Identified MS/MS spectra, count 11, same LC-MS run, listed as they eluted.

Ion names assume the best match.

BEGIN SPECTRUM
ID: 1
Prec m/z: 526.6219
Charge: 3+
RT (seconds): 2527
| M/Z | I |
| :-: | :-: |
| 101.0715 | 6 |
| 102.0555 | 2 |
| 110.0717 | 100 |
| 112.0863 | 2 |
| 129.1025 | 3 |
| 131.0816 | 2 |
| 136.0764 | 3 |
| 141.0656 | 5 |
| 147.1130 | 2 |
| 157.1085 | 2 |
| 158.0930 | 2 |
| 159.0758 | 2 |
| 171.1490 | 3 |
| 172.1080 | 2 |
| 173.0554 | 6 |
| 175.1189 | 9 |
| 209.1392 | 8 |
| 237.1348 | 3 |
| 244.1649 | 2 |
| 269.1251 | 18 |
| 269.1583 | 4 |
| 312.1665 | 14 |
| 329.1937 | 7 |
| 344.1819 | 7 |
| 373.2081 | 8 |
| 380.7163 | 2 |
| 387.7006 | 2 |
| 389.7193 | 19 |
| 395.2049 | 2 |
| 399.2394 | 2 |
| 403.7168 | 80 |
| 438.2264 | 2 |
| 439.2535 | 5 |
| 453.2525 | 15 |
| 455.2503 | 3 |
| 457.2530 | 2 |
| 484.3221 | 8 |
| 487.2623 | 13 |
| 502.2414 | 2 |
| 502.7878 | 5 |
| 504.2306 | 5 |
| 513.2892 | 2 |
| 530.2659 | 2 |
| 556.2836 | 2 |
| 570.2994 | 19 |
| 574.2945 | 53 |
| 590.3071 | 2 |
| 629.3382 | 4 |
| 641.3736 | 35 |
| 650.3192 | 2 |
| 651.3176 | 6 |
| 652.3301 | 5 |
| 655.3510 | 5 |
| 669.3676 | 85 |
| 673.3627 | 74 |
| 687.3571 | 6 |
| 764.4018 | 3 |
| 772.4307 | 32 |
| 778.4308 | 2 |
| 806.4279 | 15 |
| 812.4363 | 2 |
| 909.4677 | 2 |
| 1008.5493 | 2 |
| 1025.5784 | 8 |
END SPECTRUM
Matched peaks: y1 +R at 175.1189, y3 +PG at 329.1937, y5 +GT at 487.2623, y6 +S at 574.2945, y7 +V at 673.3627, y8 +V at 772.4307, y9^2+ +H at 455.2503, y10 +V at 1008.5493, b3 +RLE at 399.2394, b5 +NG at 570.2994, b6 +V at 669.3676, b7 +H at 806.4279, b7^2+ at 403.7168, b8^2+ +V at 453.2525, b9^2+ +V at 502.7878, y1-H2O at 157.1085, y1-NH3 at 158.0930, y3-NH3 at 312.1665, y6-H2O at 556.2836, y7-H2O at 655.3510, b7-NH3^2+ at 395.2049, a6 at 641.3736, a7 at 778.4308, int(GT-CO) at 131.0816, int(GT-H2O) at 141.0656, int(GT) at 159.0758, int(VH-CO) at 209.1392, int(VH) at 237.1348, imm. E at 102.0555, imm. H at 110.0717, imm. R-NH3 at 112.0863
Suggested sequence: RLENGVHVVSGTPGR
Chance of being right: 99%
Runners-up: -
Elemental formula: C66H112N24O21; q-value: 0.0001; Precursor neutral mass: 1576.844 Da; Order not fixed by the main ion series: R1-E3, N4-G5, G11-T12, P13-G14

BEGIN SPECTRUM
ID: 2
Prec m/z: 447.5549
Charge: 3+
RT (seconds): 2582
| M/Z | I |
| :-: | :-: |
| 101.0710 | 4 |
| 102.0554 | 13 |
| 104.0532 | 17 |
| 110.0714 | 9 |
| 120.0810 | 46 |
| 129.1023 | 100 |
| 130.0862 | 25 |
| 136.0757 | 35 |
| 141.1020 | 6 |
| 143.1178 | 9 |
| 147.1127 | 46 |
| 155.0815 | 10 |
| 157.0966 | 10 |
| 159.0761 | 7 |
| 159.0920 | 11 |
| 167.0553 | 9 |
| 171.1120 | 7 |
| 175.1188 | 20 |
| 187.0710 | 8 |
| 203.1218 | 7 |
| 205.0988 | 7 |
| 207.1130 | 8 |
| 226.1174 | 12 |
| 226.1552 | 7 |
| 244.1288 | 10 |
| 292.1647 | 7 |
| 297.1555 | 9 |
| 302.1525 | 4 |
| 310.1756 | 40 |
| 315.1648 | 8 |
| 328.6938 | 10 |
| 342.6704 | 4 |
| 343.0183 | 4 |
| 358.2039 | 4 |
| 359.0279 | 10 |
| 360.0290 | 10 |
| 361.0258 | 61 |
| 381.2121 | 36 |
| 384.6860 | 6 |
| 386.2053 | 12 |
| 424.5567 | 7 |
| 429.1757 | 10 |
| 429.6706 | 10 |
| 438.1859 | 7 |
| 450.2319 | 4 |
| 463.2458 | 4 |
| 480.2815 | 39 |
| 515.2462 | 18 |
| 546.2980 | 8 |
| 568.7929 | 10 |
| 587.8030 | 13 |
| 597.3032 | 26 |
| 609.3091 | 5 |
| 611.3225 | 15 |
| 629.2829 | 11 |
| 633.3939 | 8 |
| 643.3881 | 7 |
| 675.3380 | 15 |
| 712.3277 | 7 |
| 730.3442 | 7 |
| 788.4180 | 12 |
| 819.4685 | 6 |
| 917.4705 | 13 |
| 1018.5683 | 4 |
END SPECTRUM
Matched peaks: y1 +K at 147.1127, y2 +Y at 310.1756, y3 +A at 381.2121, y4 +V at 480.2815, y5 +M at 611.3225, b2 +KD at 244.1288, b3 +A at 315.1648, b4 +A at 386.2053, b5 +E at 515.2462, b6 +N at 629.2829, y1-H2O at 129.1023, y1-NH3 at 130.0862, y2-H2O at 292.1647, b2-H2O at 226.1174, b3-H2O at 297.1555, b7-H2O at 712.3277, int(MVA) at 302.1525, imm. E at 102.0554, imm. M at 104.0532, imm. Y at 136.0757
Suggested sequence: KDAAENTMVAYK
Chance of being right: 99%
Runners-up: -
Elemental formula: C57H93N15O20S; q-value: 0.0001; Precursor neutral mass: 1339.643 Da; Order not fixed by the main ion series: K1-D2

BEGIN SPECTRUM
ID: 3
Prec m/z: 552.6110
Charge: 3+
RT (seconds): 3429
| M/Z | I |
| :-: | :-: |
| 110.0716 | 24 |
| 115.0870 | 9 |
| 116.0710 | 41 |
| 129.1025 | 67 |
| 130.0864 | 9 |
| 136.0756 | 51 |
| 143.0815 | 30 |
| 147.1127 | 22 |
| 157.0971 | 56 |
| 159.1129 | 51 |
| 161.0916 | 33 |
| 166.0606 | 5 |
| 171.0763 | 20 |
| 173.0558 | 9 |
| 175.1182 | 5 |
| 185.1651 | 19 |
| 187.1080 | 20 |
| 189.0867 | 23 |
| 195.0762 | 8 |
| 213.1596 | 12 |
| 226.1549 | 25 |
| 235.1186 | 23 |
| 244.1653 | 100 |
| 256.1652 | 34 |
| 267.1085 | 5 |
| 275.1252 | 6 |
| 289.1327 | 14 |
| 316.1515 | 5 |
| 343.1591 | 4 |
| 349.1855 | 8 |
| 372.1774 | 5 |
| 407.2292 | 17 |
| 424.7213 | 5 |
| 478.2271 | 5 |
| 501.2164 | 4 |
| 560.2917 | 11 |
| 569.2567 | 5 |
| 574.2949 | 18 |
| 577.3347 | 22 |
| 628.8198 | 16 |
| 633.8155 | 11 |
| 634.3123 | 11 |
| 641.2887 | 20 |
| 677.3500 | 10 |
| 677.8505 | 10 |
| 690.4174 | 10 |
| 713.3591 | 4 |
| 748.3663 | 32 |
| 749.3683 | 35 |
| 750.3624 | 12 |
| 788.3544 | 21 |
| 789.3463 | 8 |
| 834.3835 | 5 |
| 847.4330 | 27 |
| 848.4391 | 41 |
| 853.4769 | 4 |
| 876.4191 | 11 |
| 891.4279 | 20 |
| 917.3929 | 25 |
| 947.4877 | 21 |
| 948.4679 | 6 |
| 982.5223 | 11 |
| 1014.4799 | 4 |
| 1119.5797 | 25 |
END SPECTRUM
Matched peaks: y1 +K at 147.1127, y2 +P at 244.1653, y3 +Y at 407.2292, y5 +GL at 577.3347, y6 +I at 690.4174, y7 +Y at 853.4769, y8 +E at 982.5223, y9 +H at 1119.5797, y9^2+ at 560.2917, y10^2+ +H at 628.8198, y11^2+ +P at 677.3500, b2 +ST at 189.0867, y1-H2O at 129.1025, y1-NH3 at 130.0864, y2-H2O at 226.1549, b2-H2O at 171.0763, a2 at 161.0916, int(PHH) at 372.1774, int(PHHE) at 501.2164, imm. H at 110.0716, imm. Y at 136.0756, y11^2+ M+1 at 677.8505
Suggested sequence: STNPHHEYIGLYPK
Chance of being right: 99%
Runners-up: -
Elemental formula: C76H110N20O22; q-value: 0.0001; Precursor neutral mass: 1654.811 Da; Order not fixed by the main ion series: S1-T2, G10-L11
Likely also present: SVEFYESSR (2+), giving y1 at 175.1182, b2 at 187.1080, b3 at 316.1515, y3 at 349.1855, y4 at 478.2271, y5 at 641.2887, y6 at 788.3544, y7 at 917.3929

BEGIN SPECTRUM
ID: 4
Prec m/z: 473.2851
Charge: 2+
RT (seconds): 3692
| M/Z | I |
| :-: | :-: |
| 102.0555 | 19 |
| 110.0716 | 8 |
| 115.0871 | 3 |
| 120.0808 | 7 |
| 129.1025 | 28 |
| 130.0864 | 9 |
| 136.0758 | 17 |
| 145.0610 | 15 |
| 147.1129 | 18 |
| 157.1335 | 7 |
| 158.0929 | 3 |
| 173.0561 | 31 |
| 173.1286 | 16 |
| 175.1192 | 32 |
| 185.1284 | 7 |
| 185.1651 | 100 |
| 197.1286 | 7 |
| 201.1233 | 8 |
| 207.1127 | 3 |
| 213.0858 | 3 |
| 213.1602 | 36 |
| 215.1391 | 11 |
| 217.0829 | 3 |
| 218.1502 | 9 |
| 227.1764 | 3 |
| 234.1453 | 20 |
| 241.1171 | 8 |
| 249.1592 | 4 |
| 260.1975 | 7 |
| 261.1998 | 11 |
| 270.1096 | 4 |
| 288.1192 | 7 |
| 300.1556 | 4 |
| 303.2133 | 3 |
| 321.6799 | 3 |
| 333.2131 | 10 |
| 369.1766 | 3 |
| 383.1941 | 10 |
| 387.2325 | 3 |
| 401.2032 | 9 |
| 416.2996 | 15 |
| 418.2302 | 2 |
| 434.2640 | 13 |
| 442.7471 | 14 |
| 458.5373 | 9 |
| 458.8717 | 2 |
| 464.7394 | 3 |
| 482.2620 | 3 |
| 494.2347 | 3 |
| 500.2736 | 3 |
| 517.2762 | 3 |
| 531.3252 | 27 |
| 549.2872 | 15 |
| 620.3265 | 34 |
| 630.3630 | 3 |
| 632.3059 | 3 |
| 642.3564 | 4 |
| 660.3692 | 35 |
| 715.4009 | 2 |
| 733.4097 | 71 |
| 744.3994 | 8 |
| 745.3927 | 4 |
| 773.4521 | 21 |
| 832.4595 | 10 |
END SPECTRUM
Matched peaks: y1 +K at 147.1129, y2 +S at 234.1453, y3 +V at 333.2131, y4 +T at 434.2640, y5 +D at 549.2872, y6 +A at 620.3265, y7 +L at 733.4097, b2 +LV at 213.1602, y1-H2O at 129.1025, y1-NH3 at 130.0864, y7-H2O at 715.4009, a2 at 185.1651, int(LA-CO) at 157.1335, int(TV-CO) at 173.1286, int(LA) at 185.1284, int(TV) at 201.1233, int(DT) at 217.0829, int(ADT-H2O) at 270.1096, int(ADT) at 288.1192, int(LAD) at 300.1556, int(LADT) at 401.2032
Suggested sequence: LVLADTVSK
Chance of being right: 99%
Runners-up: -
Elemental formula: C42H76N10O14; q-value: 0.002; Precursor neutral mass: 944.556 Da; Order not fixed by the main ion series: L1-V2

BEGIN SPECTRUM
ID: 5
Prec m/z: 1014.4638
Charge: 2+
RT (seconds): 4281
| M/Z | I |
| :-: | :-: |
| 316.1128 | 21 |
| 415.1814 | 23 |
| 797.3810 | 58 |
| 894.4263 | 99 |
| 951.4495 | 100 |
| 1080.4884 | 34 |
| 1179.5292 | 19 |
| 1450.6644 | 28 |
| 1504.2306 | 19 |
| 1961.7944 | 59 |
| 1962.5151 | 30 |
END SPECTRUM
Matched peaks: y7 at 797.3810, y8 +P at 894.4263, y9 +G at 951.4495, y10 +E at 1080.4884, b3 +GEE at 316.1128, b4 +V at 415.1814
Suggested sequence: GEEVVSM(ox)TVEGPPPPDESR
Chance of being right: 90%
Runners-up: -
Elemental formula: C84H134N22O34S; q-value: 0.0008; Precursor neutral mass: 2026.913 Da; Order not fixed by the main ion series: G1-E3, V5-V9, P13-R19

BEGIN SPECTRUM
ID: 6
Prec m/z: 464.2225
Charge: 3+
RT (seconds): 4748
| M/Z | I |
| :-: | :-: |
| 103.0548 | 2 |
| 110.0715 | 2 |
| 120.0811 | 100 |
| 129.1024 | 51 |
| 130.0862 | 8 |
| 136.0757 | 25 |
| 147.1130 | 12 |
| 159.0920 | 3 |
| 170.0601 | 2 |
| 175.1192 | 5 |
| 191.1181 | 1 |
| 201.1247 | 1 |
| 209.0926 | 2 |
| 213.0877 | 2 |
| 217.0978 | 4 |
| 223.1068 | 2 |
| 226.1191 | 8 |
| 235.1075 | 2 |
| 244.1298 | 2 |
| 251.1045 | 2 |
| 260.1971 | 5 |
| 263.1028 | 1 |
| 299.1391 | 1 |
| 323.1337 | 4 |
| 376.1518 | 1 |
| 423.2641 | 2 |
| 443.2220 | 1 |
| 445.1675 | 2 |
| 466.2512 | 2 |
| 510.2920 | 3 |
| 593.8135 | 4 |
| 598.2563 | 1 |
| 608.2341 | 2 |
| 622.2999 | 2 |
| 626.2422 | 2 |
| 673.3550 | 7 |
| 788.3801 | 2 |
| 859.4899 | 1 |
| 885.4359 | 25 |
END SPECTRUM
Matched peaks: y1 +K at 147.1130, y2 +L at 260.1971, y3 +Y at 423.2641, y4 +S at 510.2920, y5 +Y at 673.3550, y6 +D at 788.3801, y7 +P at 885.4359, y7^2+ at 443.2220, y10^2+ +DDK at 622.2999, b2 +FD at 263.1028, y1-H2O at 129.1024, y1-NH3 at 130.0862, a2 at 235.1075, int(PD) at 213.0877, int(YS-CO) at 223.1068, int(DK) at 244.1298, int(YS) at 251.1045, int(PDY) at 376.1518, int(PDYSY) at 626.2422, imm. F at 120.0811, imm. Y at 136.0757
Suggested sequence: FDDKPDYSYLK
Chance of being right: 99%
Runners-up: -
Elemental formula: C65H91N13O21; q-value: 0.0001; Precursor neutral mass: 1389.646 Da; Order not fixed by the main ion series: D3-K4

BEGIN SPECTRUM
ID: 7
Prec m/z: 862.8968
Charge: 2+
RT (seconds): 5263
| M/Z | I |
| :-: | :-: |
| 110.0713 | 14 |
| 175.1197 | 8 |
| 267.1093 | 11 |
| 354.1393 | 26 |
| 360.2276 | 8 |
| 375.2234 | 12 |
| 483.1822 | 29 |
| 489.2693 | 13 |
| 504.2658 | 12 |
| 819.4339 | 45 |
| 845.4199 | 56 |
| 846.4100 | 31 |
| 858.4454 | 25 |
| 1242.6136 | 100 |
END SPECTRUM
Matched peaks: y1 +R at 175.1197, y7 at 858.4454, y11 at 1242.6136, b3 +DTH at 354.1393, b4 +E at 483.1822, int(HE) at 267.1093, imm. H at 110.0713
Suggested sequence: DTHEPTGEPETLWGR
Chance of being right: 90%
Runners-up: -
Elemental formula: C74H109N21O27; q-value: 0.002; Precursor neutral mass: 1723.779 Da; Order not fixed by the main ion series: D1-H3, P5-E8, P9-G14

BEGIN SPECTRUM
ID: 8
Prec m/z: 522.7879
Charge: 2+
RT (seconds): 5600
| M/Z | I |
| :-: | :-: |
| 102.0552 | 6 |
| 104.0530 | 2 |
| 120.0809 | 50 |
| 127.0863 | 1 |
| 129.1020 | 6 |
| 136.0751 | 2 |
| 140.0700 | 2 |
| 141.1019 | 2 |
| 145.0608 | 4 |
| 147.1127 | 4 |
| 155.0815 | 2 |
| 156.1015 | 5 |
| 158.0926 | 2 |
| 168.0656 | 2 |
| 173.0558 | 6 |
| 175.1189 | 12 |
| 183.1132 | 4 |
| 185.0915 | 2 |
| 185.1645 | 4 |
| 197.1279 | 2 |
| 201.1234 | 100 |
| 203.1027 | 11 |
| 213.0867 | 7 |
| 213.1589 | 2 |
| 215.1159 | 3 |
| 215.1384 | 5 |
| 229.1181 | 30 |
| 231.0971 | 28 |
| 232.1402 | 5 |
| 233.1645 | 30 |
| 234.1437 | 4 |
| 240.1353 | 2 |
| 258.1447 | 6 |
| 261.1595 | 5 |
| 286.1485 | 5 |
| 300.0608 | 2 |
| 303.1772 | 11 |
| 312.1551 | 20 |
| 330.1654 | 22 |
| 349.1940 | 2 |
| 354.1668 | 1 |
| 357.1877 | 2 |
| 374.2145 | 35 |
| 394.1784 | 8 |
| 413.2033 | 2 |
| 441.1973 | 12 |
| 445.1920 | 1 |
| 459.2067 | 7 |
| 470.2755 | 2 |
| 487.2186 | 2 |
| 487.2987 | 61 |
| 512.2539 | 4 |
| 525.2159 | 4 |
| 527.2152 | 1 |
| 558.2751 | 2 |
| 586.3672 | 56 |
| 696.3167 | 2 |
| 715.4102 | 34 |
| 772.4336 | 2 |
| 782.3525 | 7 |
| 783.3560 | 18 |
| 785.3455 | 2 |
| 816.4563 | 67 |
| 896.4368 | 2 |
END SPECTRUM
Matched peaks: y1 +R at 175.1189, y2 +G at 232.1402, y3 +A at 303.1772, y4 +A at 374.2145, y5 +I at 487.2987, y6 +V at 586.3672, y7 +E at 715.4102, y8 +T at 816.4563, b2 +DI at 229.1181, b3 +T at 330.1654, b4 +E at 459.2067, b5 +V at 558.2751, y1-NH3 at 158.0926, y2-NH3 at 215.1159, y3-NH3 at 286.1485, y4-NH3 at 357.1877, y5-NH3 at 470.2755, b3-H2O at 312.1551, b4-H2O at 441.1973, a2 at 201.1234, int(VI-CO) at 185.1645, int(IT-H2O) at 197.1279, int(TE-CO) at 203.1027, int(TE-H2O) at 213.0867, int(VI) at 213.1589, int(IT) at 215.1384, int(TE) at 231.0971, imm. E at 102.0552
Suggested sequence: DITEVIAAGR
Chance of being right: 99%
Runners-up: -
Elemental formula: C44H77N13O16; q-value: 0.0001; Precursor neutral mass: 1043.561 Da; Order not fixed by the main ion series: D1-I2

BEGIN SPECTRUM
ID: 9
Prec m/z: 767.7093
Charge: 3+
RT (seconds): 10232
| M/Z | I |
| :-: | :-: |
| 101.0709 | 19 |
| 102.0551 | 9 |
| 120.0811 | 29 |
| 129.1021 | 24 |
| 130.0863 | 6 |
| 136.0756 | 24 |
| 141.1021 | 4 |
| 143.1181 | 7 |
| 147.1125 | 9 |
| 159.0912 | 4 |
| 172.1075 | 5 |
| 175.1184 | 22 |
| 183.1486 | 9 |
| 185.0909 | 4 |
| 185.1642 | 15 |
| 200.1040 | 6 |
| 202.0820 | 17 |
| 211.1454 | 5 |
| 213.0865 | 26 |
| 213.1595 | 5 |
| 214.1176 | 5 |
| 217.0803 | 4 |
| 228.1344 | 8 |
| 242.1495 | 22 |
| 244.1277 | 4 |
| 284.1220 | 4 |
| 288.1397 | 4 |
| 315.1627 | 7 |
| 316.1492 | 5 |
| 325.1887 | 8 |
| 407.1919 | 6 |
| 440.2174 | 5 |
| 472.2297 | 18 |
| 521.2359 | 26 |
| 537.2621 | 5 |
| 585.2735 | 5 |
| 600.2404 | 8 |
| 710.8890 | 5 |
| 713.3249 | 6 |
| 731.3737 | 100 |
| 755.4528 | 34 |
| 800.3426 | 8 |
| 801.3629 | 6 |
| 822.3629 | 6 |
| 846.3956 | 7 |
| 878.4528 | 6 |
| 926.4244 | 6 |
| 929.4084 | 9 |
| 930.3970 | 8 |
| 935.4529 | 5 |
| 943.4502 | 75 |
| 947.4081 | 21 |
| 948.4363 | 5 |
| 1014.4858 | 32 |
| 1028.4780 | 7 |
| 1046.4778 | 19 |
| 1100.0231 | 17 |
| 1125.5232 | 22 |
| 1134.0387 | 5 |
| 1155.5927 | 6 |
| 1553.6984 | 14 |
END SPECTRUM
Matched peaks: y1 +K at 147.1125, y3 +ME at 407.1919, y4 +N at 521.2359, y6 +PI at 731.3737, y7 +D at 846.3956, y8 +P at 943.4502, y8^2+ at 472.2297, y9 +A at 1014.4858, b8 at 947.4081, b9 +V at 1046.4778, y1-H2O at 129.1021, y1-NH3 at 130.0863, y8-NH3 at 926.4244, y10-NH3 at 1125.5232, b2-H2O at 213.0865, b4-H2O at 440.2174, b5-H2O at 600.2404, b6-H2O at 713.3249, b8-H2O at 929.4084, b14-NH3 at 1553.6984, a1 at 102.0551, int(QA-CO) at 172.1075, int(VL-CO) at 185.1642, int(QA) at 200.1040, int(VL) at 213.1595, int(SE) at 217.0803, int(LN) at 228.1344, int(LQ) at 242.1495, int(APD) at 284.1220, int(SEV) at 316.1492, int(PDPIN) at 537.2621, imm. Q at 101.0709
Suggested sequence: ETLNC(cam)LSEVLQAPDPINMEK
Chance of being right: 90%
Runners-up: -
Elemental formula: C97H161N25O35S2; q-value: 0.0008; Precursor neutral mass: 2300.106 Da; Order not fixed by the main ion series: E1-E8, L10-Q11, P15-I16, M18-E19

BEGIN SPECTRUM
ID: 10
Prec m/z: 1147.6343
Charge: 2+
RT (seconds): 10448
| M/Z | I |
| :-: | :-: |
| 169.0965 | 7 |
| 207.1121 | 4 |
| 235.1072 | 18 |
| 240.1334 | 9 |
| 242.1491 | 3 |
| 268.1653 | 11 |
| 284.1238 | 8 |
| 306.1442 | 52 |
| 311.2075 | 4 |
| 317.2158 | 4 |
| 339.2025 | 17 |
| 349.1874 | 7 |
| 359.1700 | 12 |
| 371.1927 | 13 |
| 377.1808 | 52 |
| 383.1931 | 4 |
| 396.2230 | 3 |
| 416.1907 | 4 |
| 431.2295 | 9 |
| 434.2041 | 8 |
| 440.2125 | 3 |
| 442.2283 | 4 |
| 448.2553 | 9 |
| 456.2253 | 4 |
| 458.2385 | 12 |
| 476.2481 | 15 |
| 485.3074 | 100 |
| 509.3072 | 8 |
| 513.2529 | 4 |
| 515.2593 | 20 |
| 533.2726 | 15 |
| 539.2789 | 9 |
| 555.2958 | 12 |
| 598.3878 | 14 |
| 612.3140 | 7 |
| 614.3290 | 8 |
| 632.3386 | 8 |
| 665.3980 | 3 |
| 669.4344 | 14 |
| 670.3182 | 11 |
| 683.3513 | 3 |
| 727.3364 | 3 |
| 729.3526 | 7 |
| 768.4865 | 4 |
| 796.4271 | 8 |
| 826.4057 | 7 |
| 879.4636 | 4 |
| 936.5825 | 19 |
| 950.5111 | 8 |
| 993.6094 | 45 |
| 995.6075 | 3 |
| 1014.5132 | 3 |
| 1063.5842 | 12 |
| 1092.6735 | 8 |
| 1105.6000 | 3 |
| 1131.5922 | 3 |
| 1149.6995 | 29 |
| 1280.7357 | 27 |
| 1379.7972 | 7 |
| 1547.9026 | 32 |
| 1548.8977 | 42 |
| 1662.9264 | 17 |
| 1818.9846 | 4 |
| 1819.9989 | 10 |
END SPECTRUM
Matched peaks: y3 +AVK at 317.2158, y5 +PA at 485.3074, y6 +I at 598.3878, y7 +A at 669.4344, y8 +V at 768.4865, y10 +PA at 936.5825, y11 +G at 993.6094, y12 +V at 1092.6735, y13 +G at 1149.6995, y14 +M at 1280.7357, y15 +V at 1379.7972, y17 +PA at 1547.9026, y18 +D at 1662.9264, y20 +GV at 1818.9846, b2 +SF at 235.1072, b3 +A at 306.1442, b4 +A at 377.1808, b5 +V at 476.2481, b6 +G at 533.2726, b7 +V at 632.3386, b11 at 1014.5132, b4-H2O at 359.1700, b5-H2O at 458.2385, b6-H2O at 515.2593, b7-H2O at 614.3290, b8-H2O at 729.3526, b9-H2O at 826.4057, a2 at 207.1121, a4 at 349.1874, a5 at 448.2553, int(PA) at 169.0965, int(PAA) at 240.1334, int(AAV) at 242.1491, int(PAV) at 268.1653, int(DPA) at 284.1238, int(PAVA) at 339.2025, int(VGVD) at 371.1927, int(VDPA) at 383.1931, int(PAVMG) at 456.2253, int(PAVMGV) at 555.2958, y17 M+1 at 1548.8977
Suggested sequence: SFAAVGVDPAVMGVGPAVAIPAAVK
Chance of being right: 99%
Runners-up: -
Elemental formula: C105H172N26O29S; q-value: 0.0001; Precursor neutral mass: 2293.254 Da; Order not fixed by the main ion series: S1-F2, P9-A10, P16-A17, P21-A22, A23-K25

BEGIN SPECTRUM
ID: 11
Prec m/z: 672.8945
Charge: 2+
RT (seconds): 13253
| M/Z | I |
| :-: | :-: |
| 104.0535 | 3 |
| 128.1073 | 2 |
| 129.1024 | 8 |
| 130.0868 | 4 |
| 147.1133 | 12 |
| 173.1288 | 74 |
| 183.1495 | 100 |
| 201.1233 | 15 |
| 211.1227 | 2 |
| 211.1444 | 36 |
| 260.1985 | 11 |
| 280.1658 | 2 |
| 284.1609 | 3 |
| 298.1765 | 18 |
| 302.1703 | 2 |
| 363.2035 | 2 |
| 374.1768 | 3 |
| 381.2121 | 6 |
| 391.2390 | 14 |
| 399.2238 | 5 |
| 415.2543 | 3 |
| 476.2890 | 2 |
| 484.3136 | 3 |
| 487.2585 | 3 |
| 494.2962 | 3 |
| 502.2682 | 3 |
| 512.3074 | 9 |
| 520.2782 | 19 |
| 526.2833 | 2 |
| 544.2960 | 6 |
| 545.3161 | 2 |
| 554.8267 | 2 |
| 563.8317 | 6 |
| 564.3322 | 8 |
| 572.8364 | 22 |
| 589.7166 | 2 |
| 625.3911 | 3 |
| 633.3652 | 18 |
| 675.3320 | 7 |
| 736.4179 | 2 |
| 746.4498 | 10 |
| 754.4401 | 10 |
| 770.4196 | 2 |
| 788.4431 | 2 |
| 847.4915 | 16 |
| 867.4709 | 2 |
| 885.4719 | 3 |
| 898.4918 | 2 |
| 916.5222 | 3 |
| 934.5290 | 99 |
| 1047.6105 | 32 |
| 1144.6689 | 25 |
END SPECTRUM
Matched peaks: y1 +K at 147.1133, y2 +L at 260.1985, y3 +M at 391.2390, y4 +E at 520.2782, y5 +I at 633.3652, y6 +L at 746.4498, y7 +T at 847.4915, y8 +S at 934.5290, y9 +L at 1047.6105, y10 +P at 1144.6689, y10^2+ at 572.8364, b2 +SL at 201.1233, b3 +P at 298.1765, y1-H2O at 129.1024, y1-NH3 at 130.0868, y4-H2O at 502.2682, y8-H2O at 916.5222, y10-H2O^2+ at 563.8317, y10-NH3^2+ at 564.3322, b3-H2O at 280.1658, a2 at 173.1288, int(LP-CO) at 183.1495, int(LP) at 211.1444, int(LST-H2O) at 284.1609, int(LST) at 302.1703, int(IEM) at 374.1768, int(PLST) at 399.2238, int(LSTL) at 415.2543, int(LIEM) at 487.2585, int(PLSTL) at 512.3074, int(PLSTLI) at 625.3911, imm. M at 104.0535
Suggested sequence: SLPLSTLIEMLK
Chance of being right: 99%
Runners-up: -
Elemental formula: C61H109N13O18S; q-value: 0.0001; Precursor neutral mass: 1343.774 Da; Order not fixed by the main ion series: S1-L2

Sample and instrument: Cleaved with trypsin. Mass spectrometer used: Q Exactive.